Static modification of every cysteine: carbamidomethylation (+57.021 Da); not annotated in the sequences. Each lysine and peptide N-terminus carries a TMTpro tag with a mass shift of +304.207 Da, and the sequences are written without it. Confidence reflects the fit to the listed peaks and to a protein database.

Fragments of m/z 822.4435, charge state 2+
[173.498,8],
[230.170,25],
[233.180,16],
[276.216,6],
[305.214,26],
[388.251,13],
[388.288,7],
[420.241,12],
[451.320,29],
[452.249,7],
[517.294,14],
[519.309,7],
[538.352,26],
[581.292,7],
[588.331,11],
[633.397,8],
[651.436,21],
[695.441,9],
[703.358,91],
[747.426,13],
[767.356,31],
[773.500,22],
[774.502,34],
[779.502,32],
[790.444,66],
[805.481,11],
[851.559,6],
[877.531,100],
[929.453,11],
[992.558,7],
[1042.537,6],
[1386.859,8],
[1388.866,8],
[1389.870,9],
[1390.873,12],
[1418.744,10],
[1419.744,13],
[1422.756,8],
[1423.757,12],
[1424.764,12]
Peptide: M(ox)EADPELSK
Conf.: 99%
Next best: none
Explained intensity: 58%
Order taken from the database: P5-E6
Ion assignments: 305.214: whole tag | 451.320: y1 | 452.249: b1 | 517.294: b2-CH4SO | 538.352: y2 | 581.292: b2 | 588.331: b3-CH4SO | 651.436: y3 | 703.358: b4-CH4SO | 767.356: b4 | 790.444: precursor-CH4SO++ | 877.531: y5 | 929.453: b6-CH4SO | 992.558: y6 | 1042.537: b7-CH4SO

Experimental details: Sample source (organism): Rattus norvegicus. Sample conditions: material: whole brain. Digested with trypsin. Tandem mass spectra were obtained on Orbitrap Fusion by means of HCD fragmentation.